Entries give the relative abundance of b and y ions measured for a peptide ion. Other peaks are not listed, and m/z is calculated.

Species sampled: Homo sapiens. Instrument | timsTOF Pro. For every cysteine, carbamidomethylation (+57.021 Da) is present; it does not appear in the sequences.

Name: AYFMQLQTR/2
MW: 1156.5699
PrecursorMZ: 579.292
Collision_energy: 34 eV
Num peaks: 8
235.108 34 b2
382.176 54 b3
404.225 60 y3
517.309 100 y4
645.368 53 y5
776.408 42 y6
923.477 59 y7
1086.540 26 y8

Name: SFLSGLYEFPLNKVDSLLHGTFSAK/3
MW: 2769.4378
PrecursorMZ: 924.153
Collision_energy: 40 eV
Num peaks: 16
605.329 43 b6
610.320 55 y6
637.841 100 y12^2
748.893 83 b13^2
768.393 45 b7
815.452 52 y15^2
863.978 70 y16^2
897.435 72 b8
937.512 70 y17^2
1002.033 46 y18^2
1060.579 38 y10
1081.070 42 b19^2
1083.565 36 y19^2
1175.605 47 y11
1212.134 70 y22^2
1233.639 32 b22^2

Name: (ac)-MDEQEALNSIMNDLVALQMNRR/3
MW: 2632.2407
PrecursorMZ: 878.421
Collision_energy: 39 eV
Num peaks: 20
289.085 68 b2
418.128 51 b3
444.745 56 y7^2
546.186 32 b4
550.821 44 y9^2
576.303 44 y4
608.335 56 y10^2
665.356 30 y11^2
675.229 19 b5
730.877 62 y12^2
746.266 35 b6
787.419 46 y13^2
830.935 61 y14^2
887.956 72 y15^2
888.483 58 y7
944.498 55 y16^2
980.017 69 y17^2
1044.538 100 y18^2
1108.567 27 y19^2
1230.602 48 y21^2

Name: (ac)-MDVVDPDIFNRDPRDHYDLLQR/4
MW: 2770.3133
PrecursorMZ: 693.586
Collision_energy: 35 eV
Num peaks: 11
289.085 56 b2
388.154 65 b3
487.222 48 b4
529.346 99 y4
644.373 92 y5
656.841 84 y10^2
807.436 60 y6
944.495 44 y7
1059.522 29 y8
1085.543 85 y17^2
1143.057 100 y18^2

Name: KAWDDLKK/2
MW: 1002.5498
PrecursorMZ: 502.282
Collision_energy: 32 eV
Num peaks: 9
275.208 45 y2
388.292 28 y3
501.246 70 b4
503.319 100 y4
616.273 64 b5
618.346 69 y5
729.357 54 b6
804.425 61 y6
875.462 65 y7